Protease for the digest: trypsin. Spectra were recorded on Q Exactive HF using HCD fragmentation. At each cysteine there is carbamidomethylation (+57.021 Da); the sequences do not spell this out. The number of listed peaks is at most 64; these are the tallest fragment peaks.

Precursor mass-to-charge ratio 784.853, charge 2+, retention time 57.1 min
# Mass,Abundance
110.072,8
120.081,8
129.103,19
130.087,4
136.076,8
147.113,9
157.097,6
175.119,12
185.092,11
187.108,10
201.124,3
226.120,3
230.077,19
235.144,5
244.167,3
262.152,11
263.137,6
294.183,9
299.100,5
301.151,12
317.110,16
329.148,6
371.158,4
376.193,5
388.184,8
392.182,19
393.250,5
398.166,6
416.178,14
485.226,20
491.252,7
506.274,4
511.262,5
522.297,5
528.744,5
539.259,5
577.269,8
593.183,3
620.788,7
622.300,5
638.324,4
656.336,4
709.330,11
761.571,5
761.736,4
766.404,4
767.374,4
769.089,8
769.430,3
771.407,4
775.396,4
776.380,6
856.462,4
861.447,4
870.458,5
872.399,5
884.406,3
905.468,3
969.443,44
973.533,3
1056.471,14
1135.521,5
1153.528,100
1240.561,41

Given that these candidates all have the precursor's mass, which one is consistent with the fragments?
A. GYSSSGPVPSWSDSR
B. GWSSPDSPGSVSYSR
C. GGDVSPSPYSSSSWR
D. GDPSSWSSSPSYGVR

Answer: C (GGDVSPSPYSSSSWR).

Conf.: 99%
Labelled peaks: imm(Y) 136.08; int(SP-CO) 157.10; y1 175.12; int(SP) 185.09; int(VS) 187.11; b3 230.08; a4 301.15; b4 329.15; a5 388.18; b5-H2O 398.17; b5 416.18; y8^2 485.23; y9^2 528.74; y10^2 577.27; y11^2 620.79; y5 622.30; y6 709.33; y7 872.40; y8 969.44; y9 1056.47; y10-H2O 1135.52; y10 1153.53; y11 1240.56